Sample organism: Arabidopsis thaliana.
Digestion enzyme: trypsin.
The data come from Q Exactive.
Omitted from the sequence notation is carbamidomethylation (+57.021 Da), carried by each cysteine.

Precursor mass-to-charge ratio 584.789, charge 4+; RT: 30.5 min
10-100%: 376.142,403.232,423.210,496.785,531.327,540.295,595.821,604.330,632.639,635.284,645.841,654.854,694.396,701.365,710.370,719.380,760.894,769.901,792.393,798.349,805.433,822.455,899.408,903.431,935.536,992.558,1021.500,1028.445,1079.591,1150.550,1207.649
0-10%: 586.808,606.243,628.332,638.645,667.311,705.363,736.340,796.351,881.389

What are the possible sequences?
1) MKYPDYTETQSGLQYKDLR, probability 99%

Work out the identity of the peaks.
mz,ion
403.23,y(3)
531.33,y(4)
694.40,y(5)
822.46,y(6)
935.54,y(7)
992.56,y(8)
496.79,y(8)^2
1079.59,y(9)
540.30,y(9)^2
1207.65,y(10)
604.33,y(10)^2
654.85,y(11)^2
719.38,y(12)^2
769.90,y(13)^2
638.65,y(16)^3
423.21,b(3)
635.28,b(5)
798.35,b(6)
899.41,b(7)
1028.45,b(8)
805.43,y(6)-NH3
595.82,y(10)-NH3^2
645.84,y(11)-H2O^2
710.37,y(12)-H2O^2
760.89,y(13)-H2O^2
881.39,b(7)-H2O
606.24,PDYTE internal

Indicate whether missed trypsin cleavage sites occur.
Uncut after K2 and K16; total 2.